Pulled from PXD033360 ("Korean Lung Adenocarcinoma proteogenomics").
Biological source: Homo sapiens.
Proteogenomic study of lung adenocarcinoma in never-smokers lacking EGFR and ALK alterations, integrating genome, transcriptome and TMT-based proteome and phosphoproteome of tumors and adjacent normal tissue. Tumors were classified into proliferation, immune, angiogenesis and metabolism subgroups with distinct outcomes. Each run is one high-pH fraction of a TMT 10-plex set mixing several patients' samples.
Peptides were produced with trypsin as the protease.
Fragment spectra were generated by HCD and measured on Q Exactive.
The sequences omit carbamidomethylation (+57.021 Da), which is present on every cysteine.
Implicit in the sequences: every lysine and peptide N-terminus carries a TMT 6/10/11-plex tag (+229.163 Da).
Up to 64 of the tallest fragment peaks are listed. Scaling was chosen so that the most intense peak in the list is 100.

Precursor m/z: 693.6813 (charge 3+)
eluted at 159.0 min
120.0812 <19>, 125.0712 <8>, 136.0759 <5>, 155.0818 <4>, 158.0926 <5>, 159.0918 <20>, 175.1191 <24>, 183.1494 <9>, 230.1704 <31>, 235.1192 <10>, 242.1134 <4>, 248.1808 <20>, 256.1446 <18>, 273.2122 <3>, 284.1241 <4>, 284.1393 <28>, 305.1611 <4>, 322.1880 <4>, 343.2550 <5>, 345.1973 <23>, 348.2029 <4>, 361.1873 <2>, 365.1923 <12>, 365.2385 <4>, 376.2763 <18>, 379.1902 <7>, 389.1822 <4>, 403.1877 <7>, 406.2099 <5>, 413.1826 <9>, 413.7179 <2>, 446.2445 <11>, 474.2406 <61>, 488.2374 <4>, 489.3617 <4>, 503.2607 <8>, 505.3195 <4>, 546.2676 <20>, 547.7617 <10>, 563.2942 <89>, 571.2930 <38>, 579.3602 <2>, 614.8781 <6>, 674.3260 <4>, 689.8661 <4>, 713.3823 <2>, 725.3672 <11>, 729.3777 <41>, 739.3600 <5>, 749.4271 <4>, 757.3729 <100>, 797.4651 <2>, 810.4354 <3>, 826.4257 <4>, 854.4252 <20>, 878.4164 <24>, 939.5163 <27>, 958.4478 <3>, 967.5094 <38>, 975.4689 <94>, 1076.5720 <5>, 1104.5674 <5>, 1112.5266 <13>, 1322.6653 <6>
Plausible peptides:
1) DEPWPIHPWEPGSFR (very high, 99%)
PTMs: only the fixed ones | Calculated mass: 2078.0213 Da | Precursor error: +0.4 ppm | Bond coverage: 11 of 14 | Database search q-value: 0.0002 | From protein: Large ribosomal subunit protein uL3m (MRPL3, P09001) | Species: Homo sapiens
Identified fragments:
120.0812 <19> imm(F), 125.0712 <8> ?, 136.0759 <5> ?, 155.0818 <4> int(PG), 158.0926 <5> y1-NH3, 159.0918 <20> imm(W), 175.1191 <24> y1, 183.1494 <9> ?, 230.1704 <31> intact tag, 235.1192 <10> int(HP), 242.1134 <4> int(PGS), 248.1808 <20> ?, 256.1446 <18> int(PW-CO), 273.2122 <3> ?, 284.1241 <4> int(EPG), 284.1393 <28> int(PW), 305.1611 <4> y2-NH3, 322.1880 <4> y2, 343.2550 <5> ?, 345.1973 <23> b1, 348.2029 <4> int(PIH), 361.1873 <2> ?, 365.1923 <12> ?, 365.2385 <4> ?, 376.2763 <18> ?, 379.1902 <7> ?, 389.1822 <4> int(PGSF), 403.1877 <7> ?, 406.2099 <5> ?, 413.1826 <9> int(EPW), 413.7179 <2> ?, 446.2445 <11> a2, 474.2406 <61> b2, 488.2374 <4> y8 2+, 489.3617 <4> ?, 503.2607 <8> ?, 505.3195 <4> ?, 546.2676 <20> y5-NH3, 547.7617 <10> y9-H2O 2+, 563.2942 <89> y5, 571.2930 <38> b3, 579.3602 <2> ?, 614.8781 <6> ?, 674.3260 <4> y6-H2O, 689.8661 <4> ?, 713.3823 <2> ?, 725.3672 <11> ?, 729.3777 <41> a4, 739.3600 <5> b4-H2O, 749.4271 <4> ?, 757.3729 <100> b4, 797.4651 <2> ?, 810.4354 <3> ?, 826.4257 <4> a5, 854.4252 <20> b5, 878.4164 <24> y7, 939.5163 <27> a6, 958.4478 <3> y8-NH3, 967.5094 <38> b6, 975.4689 <94> y8, 1076.5720 <5> a7, 1104.5674 <5> b7, 1112.5266 <13> y9, 1322.6653 <6> y11